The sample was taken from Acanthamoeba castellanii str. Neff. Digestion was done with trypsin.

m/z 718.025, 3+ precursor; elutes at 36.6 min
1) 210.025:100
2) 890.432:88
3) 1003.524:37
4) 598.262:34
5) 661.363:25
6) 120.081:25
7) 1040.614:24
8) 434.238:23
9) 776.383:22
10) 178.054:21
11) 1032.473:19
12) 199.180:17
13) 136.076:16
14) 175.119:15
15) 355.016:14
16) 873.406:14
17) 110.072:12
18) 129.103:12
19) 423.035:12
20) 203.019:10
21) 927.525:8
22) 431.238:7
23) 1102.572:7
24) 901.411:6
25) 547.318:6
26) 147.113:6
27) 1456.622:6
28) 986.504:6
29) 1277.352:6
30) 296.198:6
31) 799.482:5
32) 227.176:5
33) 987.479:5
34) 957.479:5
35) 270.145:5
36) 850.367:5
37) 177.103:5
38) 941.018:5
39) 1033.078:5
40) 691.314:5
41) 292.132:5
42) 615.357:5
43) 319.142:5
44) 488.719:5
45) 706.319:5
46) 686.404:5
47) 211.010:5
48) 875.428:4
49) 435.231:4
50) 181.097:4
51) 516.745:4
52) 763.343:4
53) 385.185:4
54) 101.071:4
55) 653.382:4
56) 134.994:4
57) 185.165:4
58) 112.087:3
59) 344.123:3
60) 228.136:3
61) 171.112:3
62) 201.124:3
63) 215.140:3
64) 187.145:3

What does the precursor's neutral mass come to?
By the relation M = (m/z − 1.00728) × 3, M is 2151.053 Da.

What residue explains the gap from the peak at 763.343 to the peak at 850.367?
The step is 87.024; serine (S) has residue mass 87.032 and matches it.

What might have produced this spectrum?
EPGFNAFSLSVLNDNLGTTR
Match confidence: 0.99

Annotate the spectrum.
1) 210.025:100 ?
2) 890.432:88 y8
3) 1003.524:37 y9
4) 598.262:34 b6-H2O
5) 661.363:25 y6
6) 120.081:25 F immonium
7) 1040.614:24 ?
8) 434.238:23 y4
9) 776.383:22 y7
10) 178.054:21 ?
11) 1032.473:19 b10-H2O
12) 199.180:17 ?
13) 136.076:16 ?
14) 175.119:15 y1
15) 355.016:14 ?
16) 873.406:14 y8-NH3
17) 110.072:12 ?
18) 129.103:12 ?
19) 423.035:12 ?
20) 203.019:10 ?
21) 927.525:8 ?
22) 431.238:7 ?
23) 1102.572:7 y10
24) 901.411:6 ?
25) 547.318:6 y5
26) 147.113:6 ?
27) 1456.622:6 ?
28) 986.504:6 y9-NH3
29) 1277.352:6 ?
30) 296.198:6 ?
31) 799.482:5 ?
32) 227.176:5 ?
33) 987.479:5 ?
34) 957.479:5 ?
35) 270.145:5 ?
36) 850.367:5 b8
37) 177.103:5 ?
38) 941.018:5 ?
39) 1033.078:5 ?
40) 691.314:5 ?
41) 292.132:5 ?
42) 615.357:5 ?
43) 319.142:5 internal GFN
44) 488.719:5 ?
45) 706.319:5 ?
46) 686.404:5 ?
47) 211.010:5 ?
48) 875.428:4 ?
49) 435.231:4 ?
50) 181.097:4 ?
51) 516.745:4 ?
52) 763.343:4 b7
53) 385.185:4 ?
54) 101.071:4 ?
55) 653.382:4 ?
56) 134.994:4 ?
57) 185.165:4 ?
58) 112.087:3 R-NH3 immonium
59) 344.123:3 internal NDN
60) 228.136:3 internal LN
61) 171.112:3 internal LG
62) 201.124:3 internal SL
63) 215.140:3 ?
64) 187.145:3 ?

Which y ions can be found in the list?
y1, y4, y5, y6, y7, y8, y9 and y10.

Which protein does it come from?
Uncharacterized protein (ACA1_352500, L8GWD2), residues 141 to 160.

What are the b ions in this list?
b7 and b8.

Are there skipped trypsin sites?
It has none.